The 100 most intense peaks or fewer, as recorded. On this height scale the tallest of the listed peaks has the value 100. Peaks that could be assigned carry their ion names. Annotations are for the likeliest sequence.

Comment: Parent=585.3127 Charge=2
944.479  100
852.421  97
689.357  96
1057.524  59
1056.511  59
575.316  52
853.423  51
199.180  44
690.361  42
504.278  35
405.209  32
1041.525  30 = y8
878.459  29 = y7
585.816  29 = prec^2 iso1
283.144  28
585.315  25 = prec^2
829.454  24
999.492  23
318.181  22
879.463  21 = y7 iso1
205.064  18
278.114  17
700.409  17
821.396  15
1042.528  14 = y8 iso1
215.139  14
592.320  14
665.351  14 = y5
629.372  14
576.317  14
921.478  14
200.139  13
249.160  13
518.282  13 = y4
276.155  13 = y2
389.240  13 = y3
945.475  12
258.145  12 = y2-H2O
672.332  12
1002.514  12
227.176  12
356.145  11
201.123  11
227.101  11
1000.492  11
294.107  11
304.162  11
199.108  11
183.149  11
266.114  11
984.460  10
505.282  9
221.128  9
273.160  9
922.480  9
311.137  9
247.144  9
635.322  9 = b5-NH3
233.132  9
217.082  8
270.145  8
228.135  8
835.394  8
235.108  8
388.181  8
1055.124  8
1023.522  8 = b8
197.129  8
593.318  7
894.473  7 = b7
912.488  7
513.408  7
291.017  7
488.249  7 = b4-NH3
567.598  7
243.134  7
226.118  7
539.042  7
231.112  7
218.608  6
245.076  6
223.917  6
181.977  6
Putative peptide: KYNVFELEK (strong, 90%)
Modified residues: none | Theoretical neutral mass: 1168.6128 Da | Share of listed intensity explained: 16% | Cleavages seen: 7 of 8 | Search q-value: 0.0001 | Protein match: DNA polymerase III subunit delta (CT1948, Q8KB46) | Position in protein: 216-224 | Taxon: Chlorobaculum tepidum | Precursor neutral mass: 1168.611 Da | Stretches of unproven order: N3-V4
Apparently also in the isolation window: LGFYNAVTER [z=2] - 304.162 y2, 318.181 b3, 405.209 y3, 504.278 y4, 575.316 y5, 689.357 y6, 852.421 y7, 999.492 y8, 1056.511 y9

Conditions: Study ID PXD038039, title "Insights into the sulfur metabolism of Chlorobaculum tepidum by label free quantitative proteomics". The sample derives from Chlorobaculum tepidum TLS. Peptides were generated by digestion with trypsin. Fragmentation | HCD.